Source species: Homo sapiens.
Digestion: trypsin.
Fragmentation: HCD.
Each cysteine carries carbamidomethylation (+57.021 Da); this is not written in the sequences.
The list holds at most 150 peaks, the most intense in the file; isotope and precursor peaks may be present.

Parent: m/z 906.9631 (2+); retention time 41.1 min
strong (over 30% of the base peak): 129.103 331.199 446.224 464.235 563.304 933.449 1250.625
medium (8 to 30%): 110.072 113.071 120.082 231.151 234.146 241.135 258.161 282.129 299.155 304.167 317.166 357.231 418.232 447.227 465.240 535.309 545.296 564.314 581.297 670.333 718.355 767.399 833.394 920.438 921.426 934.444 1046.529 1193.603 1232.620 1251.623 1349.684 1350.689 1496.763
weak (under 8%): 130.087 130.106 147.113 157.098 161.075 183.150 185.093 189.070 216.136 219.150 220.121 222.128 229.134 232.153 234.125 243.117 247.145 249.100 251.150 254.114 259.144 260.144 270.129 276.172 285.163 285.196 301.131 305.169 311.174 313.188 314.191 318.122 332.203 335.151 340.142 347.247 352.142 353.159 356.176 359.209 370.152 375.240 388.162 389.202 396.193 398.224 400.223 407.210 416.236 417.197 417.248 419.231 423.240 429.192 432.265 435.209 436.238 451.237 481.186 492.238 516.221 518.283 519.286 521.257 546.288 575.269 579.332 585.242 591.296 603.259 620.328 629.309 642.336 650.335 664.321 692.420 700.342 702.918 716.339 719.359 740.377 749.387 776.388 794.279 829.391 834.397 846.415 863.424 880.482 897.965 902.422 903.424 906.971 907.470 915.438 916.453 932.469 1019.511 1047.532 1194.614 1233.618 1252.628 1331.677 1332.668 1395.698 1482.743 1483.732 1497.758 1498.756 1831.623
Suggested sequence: GMKFVGFISQHYSPSK
Conf.: 0.99
Elemental formula: C84H125N21O22S; Monoisotopic mass: 1811.9029 Da; Precursor error: +4.8 ppm; Bonds covered: 14 of 15; Protein match: Raftlin-2 (RFTN2, Q52LD8); Protein's organism: Homo sapiens; Measured neutral mass: 1811.912 Da
Assignments:
H immonium	110.072
F immonium	120.082
y_1-H2O	129.103
y_1-NH3	130.087
y_1-H2O M+1	130.106
y_1	147.113
internal-VG	157.098
a_2	161.075
internal-SP	185.093
b_2	189.070
y_2-H2O	216.136
internal-FV-CO	219.150
y_2	234.146
internal-FV	247.145
internal-MK	260.144
internal-KF	276.172
b_3-H2O	299.155
internal-HY	301.131
internal-FVG	304.167
internal-FVG M+1	305.169
y_3-H2O	313.188
y_3-H2O M+1	314.191
b_3	317.166
y_3	331.199
y_3 M+1	332.203
internal-SQH-H2O	335.151
internal-SQH	353.159
internal-HYS-H2O	370.152
internal-KFV	375.240
internal-HYS	388.162
y_4-H2O	400.223
y_4	418.232
y_4 M+1	419.231
internal-QHY	429.192
internal-KFVG	432.265
a_4	436.238
b_4-H2O	446.224
b_4-H2O M+1	447.227
internal-FVGF	451.237
b_4	464.235
b_4 M+1	465.240
internal-SQHY	516.221
a_5	535.309
b_5-H2O	545.296
b_5	563.304
y_5	581.297
b_6	620.328
y_6-H2O	700.342
y_6	718.355
y_6 M+1	719.359
y_13-NH3(2+)	740.377
b_7-H2O	749.387
b_7	767.399
y_7-NH3	829.391
y_7	846.415
b_8	880.482
p-H2O(2+)	897.965
y_8-H2O	915.438
y_8	933.449
y_8 M+1	934.444
y_9	1046.529
y_9 M+1	1047.532
y_10	1193.603
y_10 M+1	1194.614
b_11	1232.620
b_11 M+1	1233.618
y_11	1250.625
y_11 M+1	1251.623
y_11 M+2	1252.628
y_12-H2O	1331.677
y_12-NH3	1332.668
y_12	1349.684
y_12 M+1	1350.689
b_12	1395.698
b_13	1482.743
y_13	1496.763
y_13 M+1	1497.758
y_13 M+2	1498.756